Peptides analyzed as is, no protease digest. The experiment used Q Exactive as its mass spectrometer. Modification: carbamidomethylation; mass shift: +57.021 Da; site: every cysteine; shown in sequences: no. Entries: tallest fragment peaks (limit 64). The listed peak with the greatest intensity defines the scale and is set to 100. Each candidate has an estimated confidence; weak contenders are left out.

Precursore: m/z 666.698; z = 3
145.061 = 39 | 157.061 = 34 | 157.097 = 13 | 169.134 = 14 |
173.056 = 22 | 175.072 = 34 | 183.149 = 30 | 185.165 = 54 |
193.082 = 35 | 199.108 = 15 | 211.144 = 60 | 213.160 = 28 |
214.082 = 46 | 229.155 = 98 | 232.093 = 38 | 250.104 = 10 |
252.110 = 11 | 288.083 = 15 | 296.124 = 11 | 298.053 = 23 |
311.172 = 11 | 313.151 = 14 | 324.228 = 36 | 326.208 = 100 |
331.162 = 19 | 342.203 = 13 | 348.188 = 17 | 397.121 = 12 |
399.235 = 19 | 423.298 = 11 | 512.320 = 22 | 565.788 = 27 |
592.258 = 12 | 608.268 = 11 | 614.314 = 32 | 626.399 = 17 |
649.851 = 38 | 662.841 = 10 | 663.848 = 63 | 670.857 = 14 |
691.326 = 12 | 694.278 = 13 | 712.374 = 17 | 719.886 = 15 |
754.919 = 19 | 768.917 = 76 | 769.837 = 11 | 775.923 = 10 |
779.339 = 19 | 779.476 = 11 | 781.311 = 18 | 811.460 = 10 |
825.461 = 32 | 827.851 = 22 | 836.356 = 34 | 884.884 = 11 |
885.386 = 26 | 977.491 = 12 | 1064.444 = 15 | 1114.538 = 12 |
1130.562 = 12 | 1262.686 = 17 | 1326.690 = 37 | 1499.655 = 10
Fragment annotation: {"193.08": "y2", "250.10": "y3", "213.16": "b2", "342.20": "b3", "1130.56": "b9", "565.79": "b9++", "614.31": "b10++", "1326.69": "b11", "663.85": "b11++", "712.37": "b12++", "768.92": "b13++", "825.46": "b14++", "175.07": "y2-H2O", "232.09": "y3-H2O", "331.16": "y4-H2O", "1262.69": "b11-CH4SO", "185.17": "a2", "311.17": "int(NPV)", "324.23": "int(PLI)", "423.30": "int(VPLI)"}
Proposed sequence: VLEM[Oxidation]YKVHNPVPLIVGSS (99%)
Modified residues: oxidation on M4; Bond coverage: 10 of 17; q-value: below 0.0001; Protein: Integrin alpha-X (Itgax, Q9QXH4); Organism: Mus musculus